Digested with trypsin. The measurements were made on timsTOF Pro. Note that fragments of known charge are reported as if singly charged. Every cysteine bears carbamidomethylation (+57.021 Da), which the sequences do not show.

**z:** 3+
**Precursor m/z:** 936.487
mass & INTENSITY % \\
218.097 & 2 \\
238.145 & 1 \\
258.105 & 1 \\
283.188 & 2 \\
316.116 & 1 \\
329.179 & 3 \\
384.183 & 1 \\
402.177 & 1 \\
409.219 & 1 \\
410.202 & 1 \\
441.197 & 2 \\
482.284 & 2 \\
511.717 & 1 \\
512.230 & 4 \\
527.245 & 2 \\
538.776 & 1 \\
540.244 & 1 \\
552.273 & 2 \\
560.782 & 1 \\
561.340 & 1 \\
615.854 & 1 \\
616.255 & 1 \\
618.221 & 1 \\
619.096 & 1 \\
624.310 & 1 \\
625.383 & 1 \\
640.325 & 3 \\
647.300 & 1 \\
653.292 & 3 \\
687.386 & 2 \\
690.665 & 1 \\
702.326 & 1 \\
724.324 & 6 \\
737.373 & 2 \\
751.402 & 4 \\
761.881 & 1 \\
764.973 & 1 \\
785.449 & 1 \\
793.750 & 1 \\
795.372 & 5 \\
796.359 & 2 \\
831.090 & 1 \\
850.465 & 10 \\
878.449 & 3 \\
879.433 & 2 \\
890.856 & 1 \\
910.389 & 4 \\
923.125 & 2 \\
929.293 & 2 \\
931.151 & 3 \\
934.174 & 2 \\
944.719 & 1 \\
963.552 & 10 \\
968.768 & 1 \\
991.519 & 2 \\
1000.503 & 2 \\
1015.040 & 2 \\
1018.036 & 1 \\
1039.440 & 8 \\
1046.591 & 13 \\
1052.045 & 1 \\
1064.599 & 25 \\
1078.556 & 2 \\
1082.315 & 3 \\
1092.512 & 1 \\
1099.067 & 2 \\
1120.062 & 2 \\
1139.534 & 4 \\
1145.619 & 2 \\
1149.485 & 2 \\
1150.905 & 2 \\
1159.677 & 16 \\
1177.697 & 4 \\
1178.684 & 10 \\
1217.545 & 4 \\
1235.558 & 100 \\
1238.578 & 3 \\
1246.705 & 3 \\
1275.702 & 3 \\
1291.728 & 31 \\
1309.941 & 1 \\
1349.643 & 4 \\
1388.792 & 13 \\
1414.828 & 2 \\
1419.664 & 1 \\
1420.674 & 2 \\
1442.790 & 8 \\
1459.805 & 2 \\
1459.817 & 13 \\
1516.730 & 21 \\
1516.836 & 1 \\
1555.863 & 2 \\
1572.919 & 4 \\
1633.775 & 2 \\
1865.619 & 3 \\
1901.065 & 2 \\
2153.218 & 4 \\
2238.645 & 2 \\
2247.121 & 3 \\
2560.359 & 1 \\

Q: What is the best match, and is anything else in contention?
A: LPIPDSQVLTINPALPVEDAAEDYAR (near certain)

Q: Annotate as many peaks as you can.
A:
int. EDA: 316.116
y3+: 409.219
int. PVED: 441.197
int. PDSQV: 527.245
y5+: 653.292
y6+: 724.324
b7+: 751.402
y7+: 795.372
b8+: 850.465
y8+: 910.389
b9+: 963.552
y9+: 1039.440
b10-H2O+: 1046.591
b10+: 1064.599
b11-H2O+: 1159.677
b11+: 1177.697
y11-H2O+: 1217.545
y11+: 1235.558
b12+: 1291.728
b13+: 1388.792
y13+: 1419.664
b14-NH3+: 1442.790
b14+: 1459.817
y14+: 1516.730
b15-NH3+: 1555.863
b15+: 1572.919

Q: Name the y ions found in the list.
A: y3, y5, y6, y7, y8, y9, y11, y13 and y14.